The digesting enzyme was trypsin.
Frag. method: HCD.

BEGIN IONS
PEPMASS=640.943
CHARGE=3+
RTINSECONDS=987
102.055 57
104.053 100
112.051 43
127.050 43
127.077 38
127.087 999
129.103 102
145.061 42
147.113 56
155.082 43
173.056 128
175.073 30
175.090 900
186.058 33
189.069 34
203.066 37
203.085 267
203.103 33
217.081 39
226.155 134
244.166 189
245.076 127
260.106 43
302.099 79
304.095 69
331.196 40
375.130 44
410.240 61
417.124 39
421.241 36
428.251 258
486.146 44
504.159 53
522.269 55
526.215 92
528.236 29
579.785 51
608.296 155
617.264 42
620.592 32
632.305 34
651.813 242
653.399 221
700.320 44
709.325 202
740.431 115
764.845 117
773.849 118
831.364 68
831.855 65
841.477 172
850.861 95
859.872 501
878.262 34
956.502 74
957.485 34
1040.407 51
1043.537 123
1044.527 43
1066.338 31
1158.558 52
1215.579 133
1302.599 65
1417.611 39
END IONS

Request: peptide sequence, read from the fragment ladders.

Converting the precursor at m/z 640.943 (3+) to neutral mass gives 1919.807 Da.

y fragments, read from the C-terminus, starting with one water and one proton (19.018):
y1 147.113: +128.095 = K
y2 244.166: +97.053 = P
y3 331.196: +87.030 = S
y4 428.251: +97.055 = P
y6 653.399: +225.148 = possibly K + P
y7 740.431: +87.032 = S
y8 841.477: +101.046 = T
y9 956.502: +115.025 = D
y10 1043.537: +87.035 = S
y11 1158.558: +115.021 = D
y12 1215.579: +57.021 = G
Interval from the last y ion to the full peptide (MH+): 705.24 = an unread stretch

b series, N-terminal residue first, counted from a proton (1.007):
b2 203.085: +202.078 = possibly A + M, or D + S, or T + T
b3 260.106: +57.021 = G
b4 375.130: +115.024 = D

Joining the ladders at b 375.130 and y 1215.579: 331.11 = an unread stretch

Reading, N- to C-terminus: (202.078 Da)GD(331.11 Da)GDSDTS(225.148 Da)PSPK (unresolved stretches are given as masses).

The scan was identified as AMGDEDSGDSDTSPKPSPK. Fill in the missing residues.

202.078 Da is AM, whose residues add up to 202.078.
331.11 Da is EDS, whose residues add up to 331.102.
225.148 Da is PK, whose residues add up to 225.148.
Total: 1919.805 Da calculated, 1919.807 Da from the precursor.

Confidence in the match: high, 99%
Fragment annotation: 175.09 a2+; 859.87 y17++; 203.09 b2+; 428.25 y4+; 651.81 y13++; 653.40 y6+; 709.33 y14++; 244.17 y2+; 841.48 y8+; 608.30 y12++; 226.16 y2-H2O+; 1215.58 y12+; 173.06 internal-GD; 245.08 internal-DE; 1043.54 y10+; 773.85 y15++; 764.85 y15-H2O++; 740.43 y7+; 129.10 y1-H2O+; 104.05 M immonium; 850.86 y17-H2O++; 302.10 internal-GDE; 956.50 y9+; 304.10 internal-MGD; 831.36 y16++; 410.24 y4-H2O+; 102.06 E immonium; 147.11 y1+; 522.27 y10++; 1158.56 y11+; 579.79 y11++; 375.13 b4+; 700.32 y14-H2O++; 127.05 internal-SG-H2O; 260.11 b3+; 145.06 internal-SG; 617.26 y18+++; 331.20 y3+; 417.12 internal-GDED; 217.08 internal-DT; 203.07 internal-DS; 421.24 y8++; 189.07 internal-MG; 175.07 internal-DS-CO